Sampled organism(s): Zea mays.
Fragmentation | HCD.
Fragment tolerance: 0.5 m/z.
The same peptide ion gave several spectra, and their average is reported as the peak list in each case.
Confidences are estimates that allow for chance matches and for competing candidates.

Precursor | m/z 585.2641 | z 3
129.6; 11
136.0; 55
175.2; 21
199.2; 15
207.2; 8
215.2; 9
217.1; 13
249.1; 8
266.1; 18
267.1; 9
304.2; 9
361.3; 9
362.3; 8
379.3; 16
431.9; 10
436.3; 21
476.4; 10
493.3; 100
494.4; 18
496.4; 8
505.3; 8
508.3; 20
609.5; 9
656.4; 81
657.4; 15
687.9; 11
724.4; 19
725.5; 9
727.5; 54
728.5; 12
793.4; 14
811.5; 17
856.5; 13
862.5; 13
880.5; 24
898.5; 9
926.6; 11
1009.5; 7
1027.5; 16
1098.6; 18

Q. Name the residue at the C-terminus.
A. Arginine (R).

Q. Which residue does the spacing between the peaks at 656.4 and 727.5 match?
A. The gap amounts to 71.1; the matching residue is alanine (A) at residue mass 71.0.

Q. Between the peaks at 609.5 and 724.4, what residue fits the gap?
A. The spacing of 114.9 matches aspartate (D), whose residue mass is 115.0.

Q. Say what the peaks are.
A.
y1: 175.2
y4: 436.3
y5: 493.3
y6: 656.4
y7: 727.5
y8: 856.5
b2: 266.1
b4: 508.3
b5: 609.5
b6: 724.4
b7: 811.5
b8: 898.5
b9: 1027.5
b10: 1098.6
y2-H2O: 304.2
y5-NH3: 476.4
b2-NH3: 249.1
b7-H2O: 793.4
b8-H2O: 880.5
b9-H2O: 1009.5
b9-H2O++: 505.3
b3-H2O or y3-H2O: 361.3
y3 or b3: 379.3
immonium Y: 136.0
y5 isotope: 494.4
y6 isotope: 657.4
b6 isotope: 725.5
y7 isotope: 728.5

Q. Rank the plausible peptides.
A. HQIETDSSEAYGGGFR
Chance of being right: 99%

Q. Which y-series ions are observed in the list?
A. y1, y4, y5, y6, y7 and y8.

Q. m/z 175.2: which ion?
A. The ion at m/z 175.2 is y1, corresponding to the last residue (R), charge 1+.